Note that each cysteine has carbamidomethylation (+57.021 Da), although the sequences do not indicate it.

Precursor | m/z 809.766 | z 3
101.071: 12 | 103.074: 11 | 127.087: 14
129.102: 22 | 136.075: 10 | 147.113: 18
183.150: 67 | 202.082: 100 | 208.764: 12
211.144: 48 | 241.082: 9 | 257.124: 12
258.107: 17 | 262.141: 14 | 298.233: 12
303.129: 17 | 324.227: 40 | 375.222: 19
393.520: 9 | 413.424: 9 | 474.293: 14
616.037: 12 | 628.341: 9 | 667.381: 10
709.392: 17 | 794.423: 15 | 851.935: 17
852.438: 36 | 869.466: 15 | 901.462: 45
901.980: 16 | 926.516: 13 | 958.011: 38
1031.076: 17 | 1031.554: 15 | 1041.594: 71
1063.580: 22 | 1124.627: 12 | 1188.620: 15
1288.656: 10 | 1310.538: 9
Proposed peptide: SNTPILVDGKDVM(ox)PEVNKVLDK
Confidence in the match: 99%
Matched intensity: 67%
Bond coverage: 12 of 21
From protein: Glucose-6-phosphate isomerase (GPI, P06744)
Position in protein: 107-128
Residues whose order the peaks leave open: S1-N2, P4-I5, G9-V12, P14-K18
Annotation: 202.082 (b2), 1041.594 (y9), 183.150 (int. PI-CO), 211.144 (int. PI), 901.462 (y16^2), 324.227 (int. PIL), 958.011 (y17^2), 129.102 (y1-H2O), 375.222 (y3), 147.113 (y1), 851.935 (y15^2), 303.129 (b3), 1188.620 (y10), 869.466 (y16-CH4SO^2), 794.423 (y14^2), 262.141 (y2), 474.293 (y4), 926.516 (y8-H2O), 1124.627 (y10-CH4SO)

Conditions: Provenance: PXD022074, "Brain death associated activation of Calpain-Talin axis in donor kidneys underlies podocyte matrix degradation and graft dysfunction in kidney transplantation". Species sampled: Homo sapiens. Enzyme used for proteolysis: trypsin. Spectrometer: Q Exactive HF.